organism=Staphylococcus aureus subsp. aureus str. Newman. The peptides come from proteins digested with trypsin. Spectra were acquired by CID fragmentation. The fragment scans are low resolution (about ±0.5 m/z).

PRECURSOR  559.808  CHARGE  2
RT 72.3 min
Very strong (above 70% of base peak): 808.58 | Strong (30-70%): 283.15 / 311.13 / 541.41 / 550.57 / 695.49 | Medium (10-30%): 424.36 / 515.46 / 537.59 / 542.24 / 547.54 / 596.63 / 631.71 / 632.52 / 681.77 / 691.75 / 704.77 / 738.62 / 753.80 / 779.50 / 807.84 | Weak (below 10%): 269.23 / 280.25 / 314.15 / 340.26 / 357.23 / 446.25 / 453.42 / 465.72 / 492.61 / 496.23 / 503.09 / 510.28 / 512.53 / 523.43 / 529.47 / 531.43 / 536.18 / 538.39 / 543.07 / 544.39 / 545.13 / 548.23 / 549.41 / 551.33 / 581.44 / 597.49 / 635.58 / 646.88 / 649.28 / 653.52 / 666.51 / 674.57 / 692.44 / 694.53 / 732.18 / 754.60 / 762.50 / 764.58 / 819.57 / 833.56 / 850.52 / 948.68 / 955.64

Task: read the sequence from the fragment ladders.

Converting the precursor at m/z 559.808 (2+) to neutral mass gives 1117.601 Da.

y ions: C-terminus first, starting mass water plus a proton (19.018):
y2 269.23: +250.21 = a gap (could be H + L/I, or S + Y, in either order)
y3 340.26: +71.03 = A
y4 453.42: +113.16 = L/I
y5 581.44: +128.02 = K/Q
y6 695.49: +114.05 = N
y7 808.58: +113.09 = L/I
y8 955.64: +147.06 = F
From the final y ion to the whole peptide (MH+): 162.97 = Y

b ions, from the N-terminus, starting at a proton (1.007):
b2 311.13: +310.12 = a gap (could be F + Y, or M(+15.99) + Y, in either order)
b3 424.36: +113.23 = L/I
b4 538.39: +114.03 = N
b5 666.51: +128.12 = K/Q
b6 779.50: +112.99 = L/I
b7 850.52: +71.02 = A
(MH+ - H2O) less the final b ion: 250.08 = a gap (could be H + L/I, or S + Y, in either order)

Sequence with mass gaps: YFLN(K/Q)LA[250.21]. L is written for L/I.

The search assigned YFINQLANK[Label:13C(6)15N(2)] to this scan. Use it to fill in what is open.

- NK[Label:13C(6)15N(2)]: calculated 250.152, observed 250.21
Whole peptide: calculated 1117.601 Da, measured 1117.601.

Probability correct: 99%
Ion assignments:
269.23,y2
283.15,a2
311.13,b2
340.26,y3
424.36,b3
453.42,y4
538.39,b4
550.57,precursor-H2O^2+
581.44,y5
649.28,b5-NH3
666.51,b5
695.49,y6
762.50,b6-NH3
779.50,b6
808.58,y7
833.56,b7-NH3
850.52,b7
955.64,y8